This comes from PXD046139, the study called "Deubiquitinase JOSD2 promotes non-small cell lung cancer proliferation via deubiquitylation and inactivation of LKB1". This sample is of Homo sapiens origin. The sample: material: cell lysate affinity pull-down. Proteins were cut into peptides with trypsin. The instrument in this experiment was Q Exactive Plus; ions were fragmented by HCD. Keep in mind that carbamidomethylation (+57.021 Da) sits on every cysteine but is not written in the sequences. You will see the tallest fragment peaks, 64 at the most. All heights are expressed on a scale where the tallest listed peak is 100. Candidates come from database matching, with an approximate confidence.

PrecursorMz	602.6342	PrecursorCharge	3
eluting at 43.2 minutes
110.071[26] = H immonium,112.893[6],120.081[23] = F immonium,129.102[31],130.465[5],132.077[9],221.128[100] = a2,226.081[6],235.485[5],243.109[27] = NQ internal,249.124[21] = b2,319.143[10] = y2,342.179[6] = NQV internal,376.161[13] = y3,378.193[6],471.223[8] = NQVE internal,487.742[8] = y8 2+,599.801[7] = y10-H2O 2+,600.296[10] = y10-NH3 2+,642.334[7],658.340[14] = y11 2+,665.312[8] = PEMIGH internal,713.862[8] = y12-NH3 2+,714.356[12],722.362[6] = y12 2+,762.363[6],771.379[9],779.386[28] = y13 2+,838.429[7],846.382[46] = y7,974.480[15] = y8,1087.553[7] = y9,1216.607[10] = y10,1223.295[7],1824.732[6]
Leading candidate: TFNQVEIKPEMIGHY (99%)
PTMs: none; Molecular formula: C82H124N20O24S; Precursor mass error: -0.6 ppm; Cleavages seen: 9 of 14; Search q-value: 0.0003; Source protein: Small ribosomal subunit protein uS19 (RPS15, P62841); Species: Homo sapiens; Cleavage: one end was not made by the enzyme